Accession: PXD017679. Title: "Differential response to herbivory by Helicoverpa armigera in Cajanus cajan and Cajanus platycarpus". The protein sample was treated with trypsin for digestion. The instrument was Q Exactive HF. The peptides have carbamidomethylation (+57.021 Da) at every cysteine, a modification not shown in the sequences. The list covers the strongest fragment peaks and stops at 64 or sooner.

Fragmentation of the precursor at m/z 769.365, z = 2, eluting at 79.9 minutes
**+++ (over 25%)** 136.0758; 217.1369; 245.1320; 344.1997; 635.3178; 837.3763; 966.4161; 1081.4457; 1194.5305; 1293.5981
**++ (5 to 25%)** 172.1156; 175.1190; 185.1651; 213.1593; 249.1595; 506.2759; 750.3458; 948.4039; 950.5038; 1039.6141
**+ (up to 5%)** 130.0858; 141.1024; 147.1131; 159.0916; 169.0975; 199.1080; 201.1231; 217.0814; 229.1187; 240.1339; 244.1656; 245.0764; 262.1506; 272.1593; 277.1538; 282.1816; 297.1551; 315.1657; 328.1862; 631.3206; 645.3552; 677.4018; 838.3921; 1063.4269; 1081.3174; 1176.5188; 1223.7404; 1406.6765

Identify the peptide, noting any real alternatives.
MLVLDESDEMLSR
Certainty: 99%
Also possible: n/a

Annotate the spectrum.
175.1190 (y1) | 262.1506 (y2) | 506.2759 (y4) | 635.3178 (y5) | 750.3458 (y6) | 837.3763 (y7) | 966.4161 (y8) | 1081.4457 (y9) | 1194.5305 (y10) | 1293.5981 (y11) | 1406.6765 (y12) | 245.1320 (b2) | 344.1997 (b3) | 948.4039 (y8-H2O) | 1063.4269 (y9-H2O) | 1176.5188 (y10-H2O) | 217.1369 (a2) | 185.1651 (internal LV-CO) | 201.1231 (internal LS) | 213.1593 (internal LV) | 217.0814 (internal ES) | 229.1187 (internal LD) | 245.0764 (internal DE) | 328.1862 (internal VLD)

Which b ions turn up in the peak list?
b2 and b3.